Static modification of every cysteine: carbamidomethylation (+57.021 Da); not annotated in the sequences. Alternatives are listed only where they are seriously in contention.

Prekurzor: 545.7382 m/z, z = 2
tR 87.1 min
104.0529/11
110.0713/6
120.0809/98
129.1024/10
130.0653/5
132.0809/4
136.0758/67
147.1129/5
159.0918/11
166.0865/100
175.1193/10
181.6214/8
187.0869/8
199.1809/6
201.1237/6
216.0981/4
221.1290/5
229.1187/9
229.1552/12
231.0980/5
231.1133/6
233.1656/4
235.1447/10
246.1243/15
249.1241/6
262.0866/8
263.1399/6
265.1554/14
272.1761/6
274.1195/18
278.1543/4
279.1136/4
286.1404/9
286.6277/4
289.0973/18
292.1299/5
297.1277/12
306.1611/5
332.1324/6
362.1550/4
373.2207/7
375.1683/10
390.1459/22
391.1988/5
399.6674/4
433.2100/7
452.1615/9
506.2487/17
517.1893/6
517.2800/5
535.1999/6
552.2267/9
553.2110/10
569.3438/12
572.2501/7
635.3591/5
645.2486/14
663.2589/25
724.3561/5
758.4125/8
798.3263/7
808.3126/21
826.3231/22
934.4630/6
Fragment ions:
  120.08 Imm-F
  136.08 Imm-Y
  159.09 Imm-W
  166.09 y1
  235.14 internal YV-CO
  246.12 a2
  262.09 internal TC
  263.14 internal YV
  265.16 y2
  274.12 b2
  289.10 internal CQ
  292.13 internal QY
  375.17 b3
  390.15 internal TCQ
  391.20 internal QYV
  452.16 internal CQY
  517.19 b4-H2O
  535.20 b4
  553.21 internal TCQY
  645.25 b5-H2O
  663.26 b5
  798.33 a6
  808.31 b6-H2O
  826.32 b6
Interpretation: SWTCQYVF 0.99
Modified residues: only the fixed ones
Calculated monoisotopic mass: 1089.4590 Da
Matched intensity: 66%
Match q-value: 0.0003
Precursor neutral mass: 1089.462 Da
Residues the ladder does not order: S1-W2

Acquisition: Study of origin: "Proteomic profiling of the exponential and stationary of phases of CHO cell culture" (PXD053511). This one is from Cricetulus griseus. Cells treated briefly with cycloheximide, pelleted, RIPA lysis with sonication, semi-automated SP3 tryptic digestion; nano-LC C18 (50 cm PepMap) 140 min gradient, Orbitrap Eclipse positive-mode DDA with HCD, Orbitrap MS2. Protein cleavage by trypsin. Tandem mass spectra were obtained on Orbitrap Eclipse by means of HCD fragmentation.